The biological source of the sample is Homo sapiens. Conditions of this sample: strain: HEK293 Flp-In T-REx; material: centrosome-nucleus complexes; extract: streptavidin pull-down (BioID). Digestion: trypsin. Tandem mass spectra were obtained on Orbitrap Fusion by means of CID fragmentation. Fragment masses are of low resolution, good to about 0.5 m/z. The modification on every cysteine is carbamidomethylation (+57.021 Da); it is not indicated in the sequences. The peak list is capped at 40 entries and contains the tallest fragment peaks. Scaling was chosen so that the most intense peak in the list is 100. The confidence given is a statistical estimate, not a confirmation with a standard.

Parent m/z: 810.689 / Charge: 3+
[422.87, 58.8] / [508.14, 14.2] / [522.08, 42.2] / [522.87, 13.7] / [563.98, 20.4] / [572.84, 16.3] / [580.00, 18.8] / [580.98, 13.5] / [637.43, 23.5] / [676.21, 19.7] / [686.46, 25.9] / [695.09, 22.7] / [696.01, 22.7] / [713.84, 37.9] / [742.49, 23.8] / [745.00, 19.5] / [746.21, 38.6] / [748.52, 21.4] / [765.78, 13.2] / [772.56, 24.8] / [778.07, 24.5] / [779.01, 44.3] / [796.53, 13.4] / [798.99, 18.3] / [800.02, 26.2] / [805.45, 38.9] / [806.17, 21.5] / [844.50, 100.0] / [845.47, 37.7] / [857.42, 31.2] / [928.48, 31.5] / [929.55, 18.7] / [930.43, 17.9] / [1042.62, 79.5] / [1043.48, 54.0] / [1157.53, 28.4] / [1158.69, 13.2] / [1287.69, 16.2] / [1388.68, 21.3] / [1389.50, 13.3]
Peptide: ARQEEGADASEEDPTPAGEEDVK
Probability: 0.90
Monoisotopic mass: 2429.0466 Da
Share of listed intensity explained: 56%
Bonds covered: 7 of 22
Taxon: Homo sapiens
Peak assignments:
[422.87, 58.8] <y8 2+> / [508.14, 14.2] <?> / [522.08, 42.2] <y10 2+> / [522.87, 13.7] <?> / [563.98, 20.4] <b11-H2O 2+> / [572.84, 16.3] <b11 2+> / [580.00, 18.8] <?> / [580.98, 13.5] <?> / [637.43, 23.5] <b12 2+> / [676.21, 19.7] <?> / [686.46, 25.9] <?> / [695.09, 22.7] <b13 2+> / [696.01, 22.7] <?> / [713.84, 37.9] <?> / [742.49, 23.8] <b7> / [745.00, 19.5] <?> / [746.21, 38.6] <?> / [748.52, 21.4] <?> / [765.78, 13.2] <?> / [772.56, 24.8] <?> / [778.07, 24.5] <?> / [779.01, 44.3] <?> / [796.53, 13.4] <?> / [798.99, 18.3] <?> / [800.02, 26.2] <?> / [805.45, 38.9] <?> / [806.17, 21.5] <?> / [844.50, 100.0] <y8> / [845.47, 37.7] <y8 isotope> / [857.42, 31.2] <b8> / [928.48, 31.5] <b9> / [929.55, 18.7] <b9 isotope> / [930.43, 17.9] <?> / [1042.62, 79.5] <y10> / [1043.48, 54.0] <y10 isotope> / [1157.53, 28.4] <y11> / [1158.69, 13.2] <y11 isotope> / [1287.69, 16.2] <?> / [1388.68, 21.3] <b13> / [1389.50, 13.3] <b13 isotope>